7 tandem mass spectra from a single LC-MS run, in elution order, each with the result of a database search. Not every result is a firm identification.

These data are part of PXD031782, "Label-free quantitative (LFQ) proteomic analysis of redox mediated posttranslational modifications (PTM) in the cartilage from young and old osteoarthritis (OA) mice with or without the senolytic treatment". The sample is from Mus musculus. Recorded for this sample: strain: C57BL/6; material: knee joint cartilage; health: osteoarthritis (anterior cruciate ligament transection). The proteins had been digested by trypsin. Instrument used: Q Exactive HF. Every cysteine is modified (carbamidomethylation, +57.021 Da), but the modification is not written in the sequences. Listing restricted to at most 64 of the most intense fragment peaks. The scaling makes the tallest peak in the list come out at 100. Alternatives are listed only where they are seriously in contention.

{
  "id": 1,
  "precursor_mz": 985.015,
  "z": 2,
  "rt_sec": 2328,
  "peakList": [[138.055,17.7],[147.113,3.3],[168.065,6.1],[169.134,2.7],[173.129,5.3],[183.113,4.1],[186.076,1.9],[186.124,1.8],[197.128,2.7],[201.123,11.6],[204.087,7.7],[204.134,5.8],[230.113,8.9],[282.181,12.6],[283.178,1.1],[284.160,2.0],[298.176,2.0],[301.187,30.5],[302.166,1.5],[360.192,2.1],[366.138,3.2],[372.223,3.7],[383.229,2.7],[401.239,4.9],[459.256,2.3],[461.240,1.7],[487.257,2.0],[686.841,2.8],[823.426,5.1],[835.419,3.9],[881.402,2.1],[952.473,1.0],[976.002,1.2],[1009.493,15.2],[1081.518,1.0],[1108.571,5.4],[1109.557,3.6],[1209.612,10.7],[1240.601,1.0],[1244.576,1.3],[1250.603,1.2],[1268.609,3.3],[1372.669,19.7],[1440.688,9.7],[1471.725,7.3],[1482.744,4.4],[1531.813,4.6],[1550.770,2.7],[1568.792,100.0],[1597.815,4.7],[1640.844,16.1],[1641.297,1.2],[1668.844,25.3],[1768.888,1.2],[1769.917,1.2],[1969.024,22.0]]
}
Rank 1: VTVTPVYTVGEGVSVSAPGK + a sodium ion in place of a proton (+21.982 Da) (site open) - fairly confident, 90%
Protein's organism: Mus musculus
Explained peaks:
147.113: y1
169.134: int(PV-CO)
173.129: a2
183.113: b2-H2O
186.124: y2-H2O
197.128: int(PV)
201.123: b2
204.134: y2
282.181: b3-H2O
283.178: y3-H2O
284.160: y3-NH3
298.176: int(VTP)
301.187: y3
360.192: int(PVY)
372.223: y4
383.229: b4-H2O
401.239: b4
459.256: y5
461.240: int(TPVY)
686.841: y14++
835.419: y17++
952.473: y10
976.002: prec-H2O++
1009.493: y11
1108.571: y12
1209.612: y13
1372.669: y14
1471.725: y15
1550.770: y16-H2O
1568.792: y16
1597.815: b16
1640.844: a17
1668.844: b17
1768.888: y18
1969.024: prec

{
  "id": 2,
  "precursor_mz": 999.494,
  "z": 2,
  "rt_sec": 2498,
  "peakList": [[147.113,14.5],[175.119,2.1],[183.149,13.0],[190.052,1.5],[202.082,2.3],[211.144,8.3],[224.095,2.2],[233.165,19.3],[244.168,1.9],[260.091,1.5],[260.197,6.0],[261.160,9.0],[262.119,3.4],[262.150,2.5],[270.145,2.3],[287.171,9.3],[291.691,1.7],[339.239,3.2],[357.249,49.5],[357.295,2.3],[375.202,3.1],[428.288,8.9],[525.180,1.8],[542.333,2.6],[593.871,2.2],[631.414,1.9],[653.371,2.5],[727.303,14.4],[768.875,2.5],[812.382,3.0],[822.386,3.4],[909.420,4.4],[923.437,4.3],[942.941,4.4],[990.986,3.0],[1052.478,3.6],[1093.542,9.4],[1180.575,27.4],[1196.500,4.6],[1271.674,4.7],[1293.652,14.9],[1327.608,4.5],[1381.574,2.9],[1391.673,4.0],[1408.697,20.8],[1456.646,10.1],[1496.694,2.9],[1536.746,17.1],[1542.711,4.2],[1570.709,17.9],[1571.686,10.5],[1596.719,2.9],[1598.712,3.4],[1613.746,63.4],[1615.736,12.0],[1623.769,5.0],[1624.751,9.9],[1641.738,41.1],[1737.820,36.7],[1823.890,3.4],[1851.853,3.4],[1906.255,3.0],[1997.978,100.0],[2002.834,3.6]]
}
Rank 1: IFNSGADLSGITEENAPLK and a sodium ion in place of a proton (+21.982 Da), position not fixed by the fragments - fairly confident, 90%
Protein's organism: Mus musculus
Explained peaks:
147.113: y1
183.149: int(PL-CO)
202.082: int(NS)
211.144: int(PL)
233.165: a2
260.197: y2
261.160: b2
262.119: int(FN)
339.239: y3-H2O
357.249: y3
375.202: b3
428.288: y4
542.333: y5
653.371: y6-H2O
768.875: y15++
812.382: y16++
822.386: y7
923.437: y8
942.941: y18++
990.986: prec-NH3++
1093.542: y10
1180.575: y11
1293.652: y12
1327.608: b13
1391.673: y13-NH3
1408.697: y13
1456.646: b14
1536.746: y15
1570.709: b15
1623.769: y16
1641.738: b16
1737.820: y17
1851.853: b18
1997.978: prec

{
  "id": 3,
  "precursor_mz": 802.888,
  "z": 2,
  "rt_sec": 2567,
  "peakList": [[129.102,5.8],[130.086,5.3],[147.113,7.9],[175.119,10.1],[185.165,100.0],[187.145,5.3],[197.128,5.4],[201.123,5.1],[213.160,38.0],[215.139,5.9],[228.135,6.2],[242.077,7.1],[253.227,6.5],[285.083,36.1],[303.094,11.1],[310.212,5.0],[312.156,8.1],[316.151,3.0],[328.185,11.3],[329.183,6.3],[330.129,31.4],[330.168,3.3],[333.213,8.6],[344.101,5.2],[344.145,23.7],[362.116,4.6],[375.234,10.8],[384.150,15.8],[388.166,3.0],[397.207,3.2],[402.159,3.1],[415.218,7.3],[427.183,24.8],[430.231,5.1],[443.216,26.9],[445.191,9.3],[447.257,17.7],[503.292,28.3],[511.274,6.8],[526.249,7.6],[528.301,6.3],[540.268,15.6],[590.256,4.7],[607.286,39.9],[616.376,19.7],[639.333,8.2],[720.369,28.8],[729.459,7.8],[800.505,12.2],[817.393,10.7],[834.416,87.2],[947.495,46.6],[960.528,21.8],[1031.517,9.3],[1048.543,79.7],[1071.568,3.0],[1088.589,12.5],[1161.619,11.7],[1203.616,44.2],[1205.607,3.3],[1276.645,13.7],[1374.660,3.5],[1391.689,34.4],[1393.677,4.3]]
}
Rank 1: (+43.01)-GDSVDQCALIQSIR - leaning, 70%
Explained peaks:
175.119: y1
285.083: b3-H2O
303.094: b3
329.183: int(IQS)
375.234: y3
384.150: b4-H2O
402.159: b4
503.292: y4
616.376: y5
729.459: y6
800.505: y7
960.528: y8
1071.568: y9-NH3
1088.589: y9
1203.616: y10

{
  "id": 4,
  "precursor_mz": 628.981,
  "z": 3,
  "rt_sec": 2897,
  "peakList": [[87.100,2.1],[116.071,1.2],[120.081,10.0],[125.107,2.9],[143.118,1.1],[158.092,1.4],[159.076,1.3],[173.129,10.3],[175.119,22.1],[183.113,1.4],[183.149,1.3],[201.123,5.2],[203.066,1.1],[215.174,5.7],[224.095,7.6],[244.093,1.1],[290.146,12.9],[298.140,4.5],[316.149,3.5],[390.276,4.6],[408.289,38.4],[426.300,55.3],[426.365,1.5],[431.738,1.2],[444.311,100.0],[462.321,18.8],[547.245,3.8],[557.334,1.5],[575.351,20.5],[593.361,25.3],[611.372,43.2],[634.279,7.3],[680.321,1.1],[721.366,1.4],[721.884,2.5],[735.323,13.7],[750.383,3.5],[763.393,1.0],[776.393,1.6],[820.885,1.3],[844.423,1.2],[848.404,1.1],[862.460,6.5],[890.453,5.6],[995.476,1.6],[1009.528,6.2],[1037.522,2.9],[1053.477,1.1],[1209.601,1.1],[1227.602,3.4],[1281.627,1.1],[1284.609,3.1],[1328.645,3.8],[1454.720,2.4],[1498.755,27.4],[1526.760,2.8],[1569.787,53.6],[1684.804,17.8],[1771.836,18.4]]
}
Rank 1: unknown

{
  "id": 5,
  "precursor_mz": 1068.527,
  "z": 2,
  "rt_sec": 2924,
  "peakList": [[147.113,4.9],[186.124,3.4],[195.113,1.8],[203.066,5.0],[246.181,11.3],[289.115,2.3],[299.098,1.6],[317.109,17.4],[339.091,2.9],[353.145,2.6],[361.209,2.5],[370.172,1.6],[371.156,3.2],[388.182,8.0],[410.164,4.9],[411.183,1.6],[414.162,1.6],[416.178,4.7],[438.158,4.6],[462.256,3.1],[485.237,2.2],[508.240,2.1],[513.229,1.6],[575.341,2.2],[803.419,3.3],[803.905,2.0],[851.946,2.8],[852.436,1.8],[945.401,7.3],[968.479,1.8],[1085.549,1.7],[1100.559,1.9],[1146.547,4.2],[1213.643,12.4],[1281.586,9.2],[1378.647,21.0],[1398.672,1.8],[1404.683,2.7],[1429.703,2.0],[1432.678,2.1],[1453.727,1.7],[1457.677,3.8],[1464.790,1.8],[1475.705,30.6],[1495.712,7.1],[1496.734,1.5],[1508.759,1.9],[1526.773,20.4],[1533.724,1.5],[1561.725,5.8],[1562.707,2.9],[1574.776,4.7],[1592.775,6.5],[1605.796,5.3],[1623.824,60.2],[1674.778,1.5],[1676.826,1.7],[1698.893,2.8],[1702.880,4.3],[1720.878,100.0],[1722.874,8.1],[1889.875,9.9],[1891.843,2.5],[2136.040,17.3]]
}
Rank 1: SDNVPPPTDLQFVELTDVK + a sodium ion in place of a proton (+21.982 Da) (site open) - fairly confident, 90%
Protein's organism: Mus musculus
Explained peaks:
147.113: y1
195.113: int(PP)
203.066: b2
246.181: y2
289.115: a3
299.098: b3-H2O
317.109: b3
361.209: y3
388.182: a4
416.178: b4
462.256: y4
485.237: a5
508.240: int(PPPTD)
513.229: b5
575.341: y5
803.905: y14-NH3++
852.436: y15-NH3++
1100.559: y9
1146.547: b11-H2O
1213.643: y10
1508.759: y13-H2O
1526.773: y13
1533.724: a14
1561.725: b14
1623.824: y14
1702.880: y15-H2O
1720.878: y15
2136.040: prec

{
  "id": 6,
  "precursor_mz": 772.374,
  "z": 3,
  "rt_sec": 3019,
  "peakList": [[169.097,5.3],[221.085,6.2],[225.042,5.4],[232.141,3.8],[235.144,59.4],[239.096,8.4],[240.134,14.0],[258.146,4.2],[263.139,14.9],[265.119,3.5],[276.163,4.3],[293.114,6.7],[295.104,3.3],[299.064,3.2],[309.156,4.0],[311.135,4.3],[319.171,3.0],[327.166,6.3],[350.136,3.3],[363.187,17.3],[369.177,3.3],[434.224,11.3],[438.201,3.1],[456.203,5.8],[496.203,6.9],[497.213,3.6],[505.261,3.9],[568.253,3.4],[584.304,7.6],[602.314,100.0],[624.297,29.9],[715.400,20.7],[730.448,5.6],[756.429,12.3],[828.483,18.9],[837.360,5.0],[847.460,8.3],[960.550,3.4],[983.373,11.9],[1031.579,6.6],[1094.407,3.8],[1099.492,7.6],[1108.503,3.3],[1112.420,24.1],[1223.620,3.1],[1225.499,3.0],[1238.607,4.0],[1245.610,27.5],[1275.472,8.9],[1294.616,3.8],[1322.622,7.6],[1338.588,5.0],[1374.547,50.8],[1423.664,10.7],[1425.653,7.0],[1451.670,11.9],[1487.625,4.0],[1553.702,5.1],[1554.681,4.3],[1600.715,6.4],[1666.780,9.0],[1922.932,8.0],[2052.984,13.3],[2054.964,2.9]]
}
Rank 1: VYEGSILEADCDILIPAASEK plus a sodium ion in place of a proton (+21.982 Da), site not determined - fairly confident, 90%
Protein's organism: Mus musculus
Explained peaks:
169.097: int(PA)
235.144: a2
240.134: int(PAA)
258.146: y2-H2O
263.139: b2
265.119: int(YE-CO)
293.114: int(YE)
327.166: int(PAAS)
350.136: int(YEG)
363.187: y3
434.224: y4
505.261: y5
584.304: y6-H2O
602.314: y6
715.400: y7
828.483: y8
1238.607: y11
1374.547: b12
1487.625: b13
1553.702: y14
1600.715: b14
1666.780: y15
2052.984: y19

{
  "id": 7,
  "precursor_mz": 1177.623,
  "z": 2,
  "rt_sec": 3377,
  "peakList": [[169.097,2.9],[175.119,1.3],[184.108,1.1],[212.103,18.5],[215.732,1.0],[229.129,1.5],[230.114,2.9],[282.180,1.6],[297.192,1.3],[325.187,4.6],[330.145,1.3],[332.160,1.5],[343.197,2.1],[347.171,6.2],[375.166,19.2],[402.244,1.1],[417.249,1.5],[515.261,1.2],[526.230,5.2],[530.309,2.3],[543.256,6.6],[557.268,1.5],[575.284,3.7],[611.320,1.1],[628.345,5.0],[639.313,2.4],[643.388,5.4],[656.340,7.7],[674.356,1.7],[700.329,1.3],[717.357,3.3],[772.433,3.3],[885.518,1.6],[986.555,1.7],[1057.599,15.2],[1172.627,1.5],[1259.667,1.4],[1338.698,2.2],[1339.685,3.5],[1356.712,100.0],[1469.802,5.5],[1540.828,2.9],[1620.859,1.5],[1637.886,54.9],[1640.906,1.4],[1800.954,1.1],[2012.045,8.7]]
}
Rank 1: (+43.01)-VSLPNYPAIPSDATLEIQNLR - fairly confident, 85%
Theoretical neutral mass: 2353.2278 Da
Cleavages seen: 17 of 20
Protein's organism: Mus musculus
Order not fixed by the main ion series: V1-S2, P4-N5, N19-L20
Explained peaks:
169.097: int(PA)
175.119: y1
212.103: b2-H2O
230.114: b2
282.180: int(PAI)
325.187: b3-H2O
332.160: int(YPA)
343.197: b3
375.166: int(PNY)
402.244: y3
530.309: y4
543.256: int(PNYPA)
643.388: y5
656.340: int(PNYPAI)
700.329: b6-NH3
717.357: b6
772.433: y6
885.518: y7
986.555: y8
1057.599: y9
1172.627: y10
1259.667: y11
1338.698: y12-H2O
1339.685: y12-NH3
1356.712: y12
1469.802: y13
1540.828: y14
1620.859: y15-NH3
1637.886: y15
1800.954: y16
2012.045: y18